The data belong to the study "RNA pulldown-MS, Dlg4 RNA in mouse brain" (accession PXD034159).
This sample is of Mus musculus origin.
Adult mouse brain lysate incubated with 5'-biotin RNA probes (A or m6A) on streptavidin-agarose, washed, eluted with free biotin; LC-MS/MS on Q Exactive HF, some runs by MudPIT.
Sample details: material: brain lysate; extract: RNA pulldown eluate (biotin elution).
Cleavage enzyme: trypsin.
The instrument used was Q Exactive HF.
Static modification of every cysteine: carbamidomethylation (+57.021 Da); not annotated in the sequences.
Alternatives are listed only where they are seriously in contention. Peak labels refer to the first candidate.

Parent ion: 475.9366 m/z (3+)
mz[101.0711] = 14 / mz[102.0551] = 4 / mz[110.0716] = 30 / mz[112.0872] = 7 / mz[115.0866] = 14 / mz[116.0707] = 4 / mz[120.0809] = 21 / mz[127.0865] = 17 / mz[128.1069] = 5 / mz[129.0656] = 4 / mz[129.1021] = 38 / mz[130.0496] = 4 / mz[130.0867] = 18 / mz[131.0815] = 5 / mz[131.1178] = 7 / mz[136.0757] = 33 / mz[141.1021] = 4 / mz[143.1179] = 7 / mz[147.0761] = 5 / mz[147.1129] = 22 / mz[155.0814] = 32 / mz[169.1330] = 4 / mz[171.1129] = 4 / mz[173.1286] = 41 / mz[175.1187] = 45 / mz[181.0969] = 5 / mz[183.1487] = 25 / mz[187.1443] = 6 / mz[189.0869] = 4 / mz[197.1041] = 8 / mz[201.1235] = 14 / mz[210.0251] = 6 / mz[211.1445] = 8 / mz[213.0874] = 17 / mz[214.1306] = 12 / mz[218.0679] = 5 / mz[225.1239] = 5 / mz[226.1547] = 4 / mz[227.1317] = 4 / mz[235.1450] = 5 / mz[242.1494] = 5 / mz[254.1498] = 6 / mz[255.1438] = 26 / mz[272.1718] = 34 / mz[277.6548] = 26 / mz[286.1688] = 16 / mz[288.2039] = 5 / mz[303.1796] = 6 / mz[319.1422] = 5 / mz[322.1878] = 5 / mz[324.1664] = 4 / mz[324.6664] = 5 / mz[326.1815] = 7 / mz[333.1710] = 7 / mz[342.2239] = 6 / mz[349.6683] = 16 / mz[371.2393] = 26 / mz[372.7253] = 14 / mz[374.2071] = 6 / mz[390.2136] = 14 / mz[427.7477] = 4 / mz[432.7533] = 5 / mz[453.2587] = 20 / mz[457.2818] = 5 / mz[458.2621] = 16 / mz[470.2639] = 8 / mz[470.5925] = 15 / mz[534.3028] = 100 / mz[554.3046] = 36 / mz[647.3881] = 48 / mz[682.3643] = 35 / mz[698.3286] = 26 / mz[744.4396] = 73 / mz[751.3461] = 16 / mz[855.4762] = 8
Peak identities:
  175.1187 y1
  272.1718 y2
  371.2393 y3
  534.3028 y4
  647.3881 y5
  744.4396 y6
  372.7253 y6++
  214.1306 b2
  342.2239 b3
  554.3046 b5
  277.6548 b5++
  682.3643 b6
  390.2136 b7++
  255.1438 y2-NH3
  855.4762 y7-NH3
  197.1041 b2-NH3
  333.1710 b6-NH3++
  470.2639 precursor-NH3+++
  183.1487 internal PL-CO
  211.1445 internal PL
  213.0874 internal PD
  226.1547 internal KP
  374.2071 internal PLY
  101.0711 imm Q
  112.0872 imm R-NH3
  136.0757 imm Y
Assignment: GRKPDQPLYVPR (high, 99%)
Elemental formula: C64H104N20O17
Matched intensity: 55%
Protein match: R3H and coiled-coil domain-containing protein 1 (R3hcc1, Q8BSI6)
Position in protein: 130-141